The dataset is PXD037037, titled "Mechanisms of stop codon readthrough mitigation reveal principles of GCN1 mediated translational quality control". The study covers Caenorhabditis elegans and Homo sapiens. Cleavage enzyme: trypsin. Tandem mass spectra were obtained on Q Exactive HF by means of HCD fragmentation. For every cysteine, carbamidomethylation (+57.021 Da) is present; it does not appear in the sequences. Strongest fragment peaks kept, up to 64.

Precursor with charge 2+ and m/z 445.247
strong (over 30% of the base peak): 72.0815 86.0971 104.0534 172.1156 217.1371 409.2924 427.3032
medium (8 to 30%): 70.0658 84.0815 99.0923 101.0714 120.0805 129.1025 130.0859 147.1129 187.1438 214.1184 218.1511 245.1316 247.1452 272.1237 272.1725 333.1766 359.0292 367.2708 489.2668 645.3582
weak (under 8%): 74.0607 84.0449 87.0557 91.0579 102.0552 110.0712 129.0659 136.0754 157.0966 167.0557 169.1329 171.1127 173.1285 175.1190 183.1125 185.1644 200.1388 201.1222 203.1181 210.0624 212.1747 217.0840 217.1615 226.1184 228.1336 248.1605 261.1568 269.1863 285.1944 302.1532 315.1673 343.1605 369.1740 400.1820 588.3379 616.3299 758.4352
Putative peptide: MIGVGVDAK
Assignment confidence: very strong
Modified residues: none
Theoretical neutral mass: 888.4739 Da
Backbone bonds with an ion: 7 of 8
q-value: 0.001
Source protein: Ribosome biogenesis regulatory protein homolog (rrsr-1, Q9XVT0)
Peaks accounted for: {"a2": 217.1371, "imm. L/I": 86.0971, "imm. M": 104.0534, "imm. V": 72.0815, "y7": 645.3582, "y1-H2O": 129.1025, "y2": 218.1511, "y1": 147.1129, "y5": 489.2668, "y3": 333.1766, "imm. K-NH3": 84.0815, "GVD internal": 272.1237, "y1-NH3": 130.0859, "GVG internal": 214.1184, "b2": 245.1316, "GV internal": 157.0966, "y2-NH3": 201.1222, "b3": 302.1532, "y2-H2O": 200.1388, "y8": 758.4352, "y3-H2O": 315.1673, "IG internal": 171.1127, "y6": 588.3379, "GVDA internal": 343.1605}